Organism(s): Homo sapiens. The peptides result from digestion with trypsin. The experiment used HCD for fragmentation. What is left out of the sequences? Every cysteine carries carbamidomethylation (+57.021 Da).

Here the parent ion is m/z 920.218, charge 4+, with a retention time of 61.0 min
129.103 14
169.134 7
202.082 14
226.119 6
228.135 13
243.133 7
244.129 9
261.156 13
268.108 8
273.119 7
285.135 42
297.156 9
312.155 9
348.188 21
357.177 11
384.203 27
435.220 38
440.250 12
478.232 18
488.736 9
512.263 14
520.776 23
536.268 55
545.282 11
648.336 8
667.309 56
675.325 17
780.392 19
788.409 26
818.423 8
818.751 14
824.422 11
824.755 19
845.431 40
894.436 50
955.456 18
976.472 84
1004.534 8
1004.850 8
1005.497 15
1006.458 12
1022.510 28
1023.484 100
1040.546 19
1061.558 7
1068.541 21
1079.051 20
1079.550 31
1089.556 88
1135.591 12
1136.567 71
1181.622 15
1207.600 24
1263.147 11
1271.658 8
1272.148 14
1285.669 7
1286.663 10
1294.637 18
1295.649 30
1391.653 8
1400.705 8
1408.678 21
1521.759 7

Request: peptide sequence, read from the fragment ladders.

The neutral mass of the precursor (m/z 920.218, 4+) is 3676.843 Da.

Reading the y ions from the C-terminus, with water plus a proton (19.018) as the start:
y2 261.156: +242.138 = a gap that may be E + L/I, or K + N (this step gives no order)
y3 348.188: +87.032 = S
y4 435.220: +87.032 = S
y5 536.268: +101.048 = T
y6 667.309: +131.041 = M
y7 780.392: +113.083 = L/I
y8 894.436: +114.044 = N
y9 1023.484: +129.048 = E
y10 1136.567: +113.083 = L/I
y11 1207.600: +71.033 = A
y12 1294.637: +87.037 = S
y13 1408.678: +114.041 = N
y14 1521.759: +113.081 = L/I
Delta (MH+ - last y): 2156.09 = an open gap

b series | from N-terminus | start H+ (1.007):
b2 285.135: +284.128 = a gap that may be F + H (this step gives no order)
b3 384.203: +99.068 = V
b4 512.263: +128.060 = Q
b5 675.325: +163.062 = Y
b6 788.409: +113.084 = L/I
b7 845.431: +57.022 = G
b8 976.472: +131.041 = M
b9 1089.556: +113.084 = L/I
b11 1285.669: +196.113 = a gap that may be P + V (this step gives no order)
b12 1400.705: +115.036 = D

Between the cleavages of b 1400.705 and y 1521.759, by the precursor mass: 756.39 = an open gap

What the steps support is [gap 284.128]VQYLGML[gap 196.113]D[gap 756.39]LNSALENLMTSS[gap 242.138]; they leave the rest open. Read L as L or I.

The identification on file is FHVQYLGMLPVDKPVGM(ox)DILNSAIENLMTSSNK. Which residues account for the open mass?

FH accounts for the 284.128 gap (calc. 284.127).
PV accounts for the 196.113 gap (calc. 196.121).
KPVGM(ox)DI accounts for the 756.39 gap (calc. 756.384).
NK accounts for the 242.138 gap (calc. 242.138).
Peptide mass: 3676.830 Da (calculated).

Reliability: 0.99
What each peak is:
129.103 y_1-18
202.082 internal NS
228.135 internal VQ
243.133 internal IE
244.129 y_2-17
261.156 y_2
273.119 internal NSA
285.135 b_2
312.155 internal PVD
348.188 y_3
357.177 internal IEN
384.203 b_3
435.220 y_4
440.250 internal PVDK
488.736 b_8^2+
512.263 b_4
536.268 y_5
545.282 b_9^2+
667.309 y_6
675.325 b_5
780.392 y_7
788.409 b_6
824.422 b_22^3+
824.755 b_22^3+ M+1
845.431 b_7
894.436 y_8
976.472 b_8
1006.458 y_9-17
1022.510 b_18^2+
1023.484 y_9
1061.558 a_9
1079.051 b_19^2+
1079.550 b_19^2+ M+1
1089.556 b_9
1135.591 b_20^2+
1136.567 y_10
1207.600 y_11
1271.658 b_23^2+
1272.148 b_23^2+ M+1
1285.669 b_11
1286.663 b_11 M+1
1294.637 y_12
1391.653 y_13-17
1400.705 b_12
1408.678 y_13
1521.759 y_14